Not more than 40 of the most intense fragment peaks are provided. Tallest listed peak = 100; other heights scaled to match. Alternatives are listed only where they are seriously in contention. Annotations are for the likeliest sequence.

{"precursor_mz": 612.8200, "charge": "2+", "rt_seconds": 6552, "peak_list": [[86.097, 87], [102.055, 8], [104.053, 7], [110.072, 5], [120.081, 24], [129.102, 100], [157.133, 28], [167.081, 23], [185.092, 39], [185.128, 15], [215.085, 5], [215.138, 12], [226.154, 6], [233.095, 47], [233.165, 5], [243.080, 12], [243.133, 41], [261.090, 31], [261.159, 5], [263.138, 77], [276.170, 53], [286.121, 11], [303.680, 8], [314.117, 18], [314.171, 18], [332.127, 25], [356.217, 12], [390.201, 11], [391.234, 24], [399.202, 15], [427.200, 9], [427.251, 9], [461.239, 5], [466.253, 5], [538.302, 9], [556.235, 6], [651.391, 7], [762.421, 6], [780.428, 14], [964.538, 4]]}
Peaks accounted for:
| m/z | ion |
|---|---|
| 263.138 | y2 |
| 391.234 | y3 |
| 538.302 | y4 |
| 651.391 | y5 |
| 780.428 | y6 |
| 261.090 | b2 |
| 332.127 | b3 |
| 762.421 | y6-H2O |
| 243.080 | b2-H2O |
| 314.117 | b3-H2O |
| 427.200 | b4-H2O |
| 102.055 | a1 |
| 233.095 | a2 |
| 157.133 | internal AI-CO |
| 185.128 | internal AI |
| 215.138 | internal IE-CO |
| 226.154 | internal KP |
| 233.165 | internal LF-CO |
| 243.133 | internal IE |
| 261.159 | internal LF |
| 276.170 | internal FK |
| 314.171 | internal AIE |
| 356.217 | internal IEL |
| 390.201 | internal ELF |
| 427.251 | internal AIEL |
| 86.097 | imm L/I |
| 104.053 | imm M |
| 120.081 | imm F |
Peptide call: EMAIELFKPF
Confidence in the match: confident, 99%
Alternatives: none in contention
Elemental formula: C59H89N11O15S; Error: -0.5 ppm; Bonds covered: 7 of 9; Protein's organism: Streptococcus mutans; Measured neutral mass: 1223.625 Da; Termini: one end was not made by the enzyme

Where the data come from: The specimen is from Streptococcus mutans serotype C. Sample details: material: cytoplasmic membrane; medium: Terleckyj defined medium; genotype: wild type. The digestion used trypsin. Acquired on Q Exactive HF.